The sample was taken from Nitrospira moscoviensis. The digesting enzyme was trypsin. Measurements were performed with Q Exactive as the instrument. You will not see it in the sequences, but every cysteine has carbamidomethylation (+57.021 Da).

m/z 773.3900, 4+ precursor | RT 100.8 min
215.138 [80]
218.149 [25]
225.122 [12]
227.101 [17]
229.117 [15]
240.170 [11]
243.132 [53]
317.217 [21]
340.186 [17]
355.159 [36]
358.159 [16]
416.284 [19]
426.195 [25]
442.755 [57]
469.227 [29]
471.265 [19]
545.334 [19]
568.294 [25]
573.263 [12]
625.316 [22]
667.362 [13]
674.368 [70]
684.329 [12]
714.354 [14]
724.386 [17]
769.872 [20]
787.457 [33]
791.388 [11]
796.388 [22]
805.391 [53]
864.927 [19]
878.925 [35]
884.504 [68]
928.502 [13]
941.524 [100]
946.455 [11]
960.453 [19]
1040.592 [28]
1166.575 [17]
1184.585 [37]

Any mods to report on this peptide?
Modifications to report: none.

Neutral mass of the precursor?
From (m/z − 1.00728) × 4 we get 3089.531 Da.

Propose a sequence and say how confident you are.
EILDGKYDHLPEQAFYMVGPIEEVVAK, very high

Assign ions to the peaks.
mz,ion
215.14,a2
218.15,y2
225.12,b2-18
227.10,internal PE
229.12,internal LD
243.13,b2
317.22,y3
340.19,internal LPE
355.16,internal PEQ
358.16,internal EEV
416.28,y4
426.20,internal PEQA
442.76,y8^2
469.23,internal PIEE
471.27,y9^2
568.29,internal PIEEV
573.26,internal PEQAF
667.36,internal PIEEVV
674.37,y6
769.87,b13^2
787.46,y7
796.39,b14-18^2
805.39,b14^2
878.93,b15^2
884.50,y8
941.52,y9
960.45,b16^2
1040.59,y10
1166.58,b10-18
1184.59,b10

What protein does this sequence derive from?
ATP synthase subunit beta (atpD, A0A0K2G7Z8), residues 446 to 472.